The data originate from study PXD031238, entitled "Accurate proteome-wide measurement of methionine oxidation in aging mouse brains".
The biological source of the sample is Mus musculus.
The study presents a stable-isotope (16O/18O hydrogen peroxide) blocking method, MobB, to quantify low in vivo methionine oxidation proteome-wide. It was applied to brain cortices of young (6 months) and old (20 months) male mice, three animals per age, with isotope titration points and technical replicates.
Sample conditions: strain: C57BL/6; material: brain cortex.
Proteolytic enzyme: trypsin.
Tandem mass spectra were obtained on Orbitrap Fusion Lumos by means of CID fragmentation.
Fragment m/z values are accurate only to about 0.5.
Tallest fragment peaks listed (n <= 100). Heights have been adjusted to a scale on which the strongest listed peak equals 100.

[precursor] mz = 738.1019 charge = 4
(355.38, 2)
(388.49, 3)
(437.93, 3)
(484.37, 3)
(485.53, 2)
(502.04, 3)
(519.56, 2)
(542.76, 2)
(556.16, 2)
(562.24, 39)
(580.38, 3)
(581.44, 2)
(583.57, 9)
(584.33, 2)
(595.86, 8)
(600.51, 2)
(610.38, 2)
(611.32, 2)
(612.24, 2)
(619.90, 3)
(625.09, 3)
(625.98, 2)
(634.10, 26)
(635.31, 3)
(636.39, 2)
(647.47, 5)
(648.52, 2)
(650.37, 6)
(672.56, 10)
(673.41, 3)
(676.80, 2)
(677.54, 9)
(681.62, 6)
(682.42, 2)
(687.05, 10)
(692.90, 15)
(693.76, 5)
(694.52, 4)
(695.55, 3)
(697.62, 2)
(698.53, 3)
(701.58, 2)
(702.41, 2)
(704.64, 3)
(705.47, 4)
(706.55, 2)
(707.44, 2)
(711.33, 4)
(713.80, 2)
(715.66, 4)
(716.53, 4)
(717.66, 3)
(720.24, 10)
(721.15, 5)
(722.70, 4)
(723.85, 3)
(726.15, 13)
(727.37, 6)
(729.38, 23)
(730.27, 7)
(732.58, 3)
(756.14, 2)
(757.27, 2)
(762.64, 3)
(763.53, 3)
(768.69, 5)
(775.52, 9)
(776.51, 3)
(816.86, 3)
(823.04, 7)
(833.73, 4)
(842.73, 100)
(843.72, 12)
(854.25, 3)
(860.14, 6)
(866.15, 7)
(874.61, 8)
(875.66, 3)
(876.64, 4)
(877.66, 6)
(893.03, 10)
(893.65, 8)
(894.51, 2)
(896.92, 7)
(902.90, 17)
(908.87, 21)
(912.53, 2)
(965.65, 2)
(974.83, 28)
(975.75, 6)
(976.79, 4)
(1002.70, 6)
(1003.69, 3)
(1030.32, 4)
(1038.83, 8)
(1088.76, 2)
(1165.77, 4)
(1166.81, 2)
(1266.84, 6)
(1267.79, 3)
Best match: ILQEYQVQYTPQGDSDDGKGN(deam)QTVHK [0.90] or ILQEYQVQYTPQGDSDDGKGNQ(deam)TVHK [0.10]
These differ only in where the modification sits.
PTMs: deamidation on N21
Elemental formula: C126H193N35O47
Precursor error: -0.1 ppm
Explained intensity: 35%
Cleavages seen: 6 of 25
Protein match: Glutaminase kidney isoform, mitochondrial (Gls, D3Z7P3)
Residues: 643-668
Precursor neutral mass: 2948.378 Da
Order not fixed by the main ion series: I1-Q3, E4-Y5, Q6-V7, P11-K26
Interpreted peaks, taking the likeliest candidate:
b3: 355.38
y16³⁺: 562.24
b9²⁺: 583.57
b10²⁺: 634.10
b5: 647.47
b5 isotope: 648.52
y16²⁺: 842.73
b7: 874.61
b7 isotope: 875.66
y17²⁺: 893.03
y18²⁺: 974.83